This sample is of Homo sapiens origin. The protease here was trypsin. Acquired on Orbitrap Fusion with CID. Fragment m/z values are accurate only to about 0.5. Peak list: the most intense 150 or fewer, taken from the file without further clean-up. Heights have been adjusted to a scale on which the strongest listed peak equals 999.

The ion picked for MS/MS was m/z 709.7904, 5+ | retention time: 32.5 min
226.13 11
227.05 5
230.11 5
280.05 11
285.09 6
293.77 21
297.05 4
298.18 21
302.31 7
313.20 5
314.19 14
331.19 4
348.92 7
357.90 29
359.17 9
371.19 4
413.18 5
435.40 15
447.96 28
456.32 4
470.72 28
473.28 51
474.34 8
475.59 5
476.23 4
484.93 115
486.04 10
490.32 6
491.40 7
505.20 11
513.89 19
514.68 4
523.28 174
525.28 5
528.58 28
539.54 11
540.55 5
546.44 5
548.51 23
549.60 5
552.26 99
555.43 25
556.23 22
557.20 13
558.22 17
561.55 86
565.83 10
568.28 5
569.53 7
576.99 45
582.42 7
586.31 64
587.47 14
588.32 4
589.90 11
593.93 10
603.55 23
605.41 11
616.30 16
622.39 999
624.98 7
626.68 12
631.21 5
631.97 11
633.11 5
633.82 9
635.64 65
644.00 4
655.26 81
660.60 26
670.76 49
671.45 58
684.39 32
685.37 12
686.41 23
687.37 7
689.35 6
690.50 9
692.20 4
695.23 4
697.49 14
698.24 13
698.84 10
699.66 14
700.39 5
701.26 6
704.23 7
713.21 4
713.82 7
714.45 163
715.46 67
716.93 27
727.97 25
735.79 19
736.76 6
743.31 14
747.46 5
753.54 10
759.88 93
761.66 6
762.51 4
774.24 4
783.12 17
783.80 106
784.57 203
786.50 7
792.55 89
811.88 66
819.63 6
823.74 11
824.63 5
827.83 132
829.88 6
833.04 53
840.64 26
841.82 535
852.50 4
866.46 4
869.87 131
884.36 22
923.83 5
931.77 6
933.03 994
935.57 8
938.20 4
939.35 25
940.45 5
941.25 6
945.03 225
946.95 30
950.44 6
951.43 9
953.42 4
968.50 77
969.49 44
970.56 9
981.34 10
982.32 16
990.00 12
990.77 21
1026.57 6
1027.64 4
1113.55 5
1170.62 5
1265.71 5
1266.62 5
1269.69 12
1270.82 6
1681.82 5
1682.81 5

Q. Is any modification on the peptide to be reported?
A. The answer is yes: a TMT 6/10/11-plex tag on the N-terminus and a TMT 6/10/11-plex tag on K28.

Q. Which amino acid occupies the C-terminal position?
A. Lysine, K.

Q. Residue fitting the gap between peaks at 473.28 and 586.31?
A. The observed gap, 113.03, agrees with the residue mass of leucine or isoleucine (L/I), 113.08.

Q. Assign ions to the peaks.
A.
m/z 473.28: b2
m/z 474.34: b2 13C
m/z 586.31: b3
m/z 587.47: b3 13C
m/z 603.55: y3-17
m/z 622.39: y14^3+ or y8^2+
m/z 655.26: y15^3+
m/z 686.41: a4
m/z 714.45: b4
m/z 715.46: b4 13C
m/z 716.93: y17^3+
m/z 759.88: y18^3+
m/z 783.80: y11^2+
m/z 827.83: y12^2+
m/z 840.64: y21^3+
m/z 841.82: b14^2+
m/z 869.87: y22^3+
m/z 884.36: y13^2+
m/z 933.03: y14^2+
m/z 939.35: b6
m/z 940.45: b6 13C

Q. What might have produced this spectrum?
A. [TMT6plex]-ENLQPQSSGVQGQVPISPEPLQRPEMLK[TMT6plex]
Posterior probability: 0.99

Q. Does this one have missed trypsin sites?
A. Zero missed sites.

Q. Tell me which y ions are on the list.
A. y11, y12, y13, y14, y15, y17, y18, y21 and y22.

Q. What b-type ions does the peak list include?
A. b2, b3, b4, b6 and b14.

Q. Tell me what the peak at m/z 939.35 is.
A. Ion b6 is the peak at m/z 939.35: the first 6 residues (ENLQPQ), charge 1+.